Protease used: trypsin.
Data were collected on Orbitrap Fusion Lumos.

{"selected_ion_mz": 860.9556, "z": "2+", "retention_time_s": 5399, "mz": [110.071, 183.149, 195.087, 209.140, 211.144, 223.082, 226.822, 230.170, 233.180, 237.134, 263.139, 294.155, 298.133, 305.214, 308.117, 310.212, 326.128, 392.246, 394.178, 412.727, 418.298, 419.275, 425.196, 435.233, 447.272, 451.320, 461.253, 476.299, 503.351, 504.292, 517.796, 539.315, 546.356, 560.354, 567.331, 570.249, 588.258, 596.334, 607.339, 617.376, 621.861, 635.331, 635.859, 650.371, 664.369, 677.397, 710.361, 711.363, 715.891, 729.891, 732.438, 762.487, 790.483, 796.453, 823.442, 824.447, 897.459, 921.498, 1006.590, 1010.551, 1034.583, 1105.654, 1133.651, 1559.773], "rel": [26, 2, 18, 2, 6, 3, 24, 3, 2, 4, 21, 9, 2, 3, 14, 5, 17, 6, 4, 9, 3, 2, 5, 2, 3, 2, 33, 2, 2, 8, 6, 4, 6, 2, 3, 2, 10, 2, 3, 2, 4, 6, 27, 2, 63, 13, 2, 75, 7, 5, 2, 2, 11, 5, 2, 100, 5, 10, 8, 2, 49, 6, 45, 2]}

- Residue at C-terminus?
  Residue: phenylalanine (F).

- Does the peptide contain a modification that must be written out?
  Yes. Reportable: a TMTpro tag on the N-terminus.

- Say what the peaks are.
  263.139 -> y2 +PF, 394.178 -> y3 +M, 588.258 -> y5 +HG, 897.459 -> y8 +PLV, 1010.551 -> y9 +I, 392.246 -> b1 +(tmtpro)-S, 539.315 -> b2 +F, 596.334 -> b3 +G, 711.363 -> b4 +D, 824.447 -> b5 +I, 921.498 -> b6 +P, 1034.583 -> b7 +L, 1133.651 -> b8 +V, 635.859 -> b9++ +H, 664.369 -> b10++ +G, 729.891 -> b11++ +M, 796.453 -> a5, 1006.590 -> a7, 1105.654 -> a8, 183.149 -> internal IP-CO, 195.087 -> internal HG, 209.140 -> internal VH-CO, 211.144 -> internal IP, 237.134 -> internal VH, 294.155 -> internal VHG, 310.212 -> internal PLV, 326.128 -> internal HGM, 425.196 -> internal VHGM, 447.272 -> internal PLVH, 504.292 -> internal PLVHG, 635.331 -> internal PLVHGM, 110.071 -> H immonium, 305.214 -> intact tag

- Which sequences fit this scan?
  1. (tmtpro)-SFGDIPLVHGMPF (confidence 0.99)

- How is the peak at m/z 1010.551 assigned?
  m/z 1010.551, ion y9, the last 9 residues (IPLVHGMPF), charge 1+.

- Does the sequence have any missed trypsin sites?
  None were missed.